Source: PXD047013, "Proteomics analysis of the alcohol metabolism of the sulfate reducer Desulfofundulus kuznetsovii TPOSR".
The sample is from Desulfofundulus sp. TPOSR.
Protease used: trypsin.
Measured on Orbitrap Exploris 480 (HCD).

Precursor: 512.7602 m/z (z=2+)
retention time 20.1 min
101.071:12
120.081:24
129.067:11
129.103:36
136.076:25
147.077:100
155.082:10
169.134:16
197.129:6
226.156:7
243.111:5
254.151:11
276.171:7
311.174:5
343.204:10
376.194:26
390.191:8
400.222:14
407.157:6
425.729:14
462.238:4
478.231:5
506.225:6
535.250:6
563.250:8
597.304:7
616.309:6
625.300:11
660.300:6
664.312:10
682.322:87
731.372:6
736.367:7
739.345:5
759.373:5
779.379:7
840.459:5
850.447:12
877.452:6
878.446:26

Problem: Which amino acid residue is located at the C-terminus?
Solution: A, alanine.

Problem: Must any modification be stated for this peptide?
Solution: No, none.

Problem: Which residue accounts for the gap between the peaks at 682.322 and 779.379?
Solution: With a residue mass of 97.053, proline (P) matches the gap of 97.057.

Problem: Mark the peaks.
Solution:
  147.077 y2
  343.204 y4
  400.222 y5
  877.452 y9
  276.171 b2
  462.238 b4
  625.300 b5
  682.322 b6
  779.379 b7
  390.191 b7 2+
  878.446 b8
  129.067 y2-H2O
  664.312 b6-H2O
  597.304 a5
  850.447 a8
  155.082 GP internal
  169.134 PV-CO internal
  197.129 PV internal
  254.151 GPV internal
  311.174 GPVG internal
  407.157 DAYG internal
  478.231 KDAY internal
  120.081 immonium F
  136.076 immonium Y

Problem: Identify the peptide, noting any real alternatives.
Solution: FKDAYGPVGA - high, 99%

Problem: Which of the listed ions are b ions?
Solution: b2, b4, b5, b6, b7 and b8.